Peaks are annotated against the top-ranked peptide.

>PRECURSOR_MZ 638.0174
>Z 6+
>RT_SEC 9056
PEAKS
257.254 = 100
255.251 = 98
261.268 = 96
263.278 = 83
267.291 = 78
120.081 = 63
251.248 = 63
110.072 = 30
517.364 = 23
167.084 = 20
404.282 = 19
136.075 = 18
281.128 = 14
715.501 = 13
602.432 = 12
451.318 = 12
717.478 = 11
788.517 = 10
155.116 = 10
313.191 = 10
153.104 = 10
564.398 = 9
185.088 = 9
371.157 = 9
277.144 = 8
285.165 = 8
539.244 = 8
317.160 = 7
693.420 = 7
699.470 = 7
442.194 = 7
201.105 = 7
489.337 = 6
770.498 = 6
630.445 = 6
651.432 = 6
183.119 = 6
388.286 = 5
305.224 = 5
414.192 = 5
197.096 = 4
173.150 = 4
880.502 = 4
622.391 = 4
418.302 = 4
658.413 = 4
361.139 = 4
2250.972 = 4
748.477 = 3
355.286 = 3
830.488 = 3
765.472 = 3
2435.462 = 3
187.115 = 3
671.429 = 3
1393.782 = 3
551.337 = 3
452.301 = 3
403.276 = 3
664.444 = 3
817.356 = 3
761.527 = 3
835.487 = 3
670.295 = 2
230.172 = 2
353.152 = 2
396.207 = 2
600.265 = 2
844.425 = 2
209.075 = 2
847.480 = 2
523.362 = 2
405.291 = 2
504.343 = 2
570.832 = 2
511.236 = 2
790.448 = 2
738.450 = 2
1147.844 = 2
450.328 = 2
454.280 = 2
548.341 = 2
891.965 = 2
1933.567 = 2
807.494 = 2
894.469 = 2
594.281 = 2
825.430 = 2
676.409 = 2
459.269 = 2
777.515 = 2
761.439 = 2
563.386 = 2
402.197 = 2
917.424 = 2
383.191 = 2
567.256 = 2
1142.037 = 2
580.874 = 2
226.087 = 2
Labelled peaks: 451.318 is y(1) +K(tmtpro), 564.398 is y(2) +L, 651.432 is y(3) +S, 765.472 is y(4) +N, 880.502 is y(5) +D, 404.282 is b(1) +(tmtpro)-V, 517.364 is b(2) +I, 630.445 is b(3) +I, 717.478 is b(4) +S, 788.517 is b(5) +A, 699.470 is b(4)-H2O, 770.498 is b(5)-H2O, 120.081 is immonium F, 136.075 is immonium Y
Proposed sequence: (tmtpro)-VIISAPSADAPMFVMGVNQDK(tmtpro)YDNSLK(tmtpro) (90%)
Elemental formula: C152[13C]21H279N35[15N]6O50S2 | Precursor mass error: +2.3 ppm | Intensity explained: 18% | Bonds covered: 10 of 26

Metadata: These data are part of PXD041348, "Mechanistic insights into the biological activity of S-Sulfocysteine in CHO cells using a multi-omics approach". Biological source: Cricetulus griseus. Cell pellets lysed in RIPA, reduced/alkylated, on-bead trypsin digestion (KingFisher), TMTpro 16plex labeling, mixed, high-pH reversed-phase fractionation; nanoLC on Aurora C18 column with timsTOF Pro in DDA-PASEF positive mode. Sample conditions: run type: fraction series; strain: CHO-K1 GS; material: cells; extract: tryptic peptides, high pH reversed-phase fraction; fraction: fraction 4. Digestion enzyme: trypsin. What were the spectra measured on? timsTOF Pro.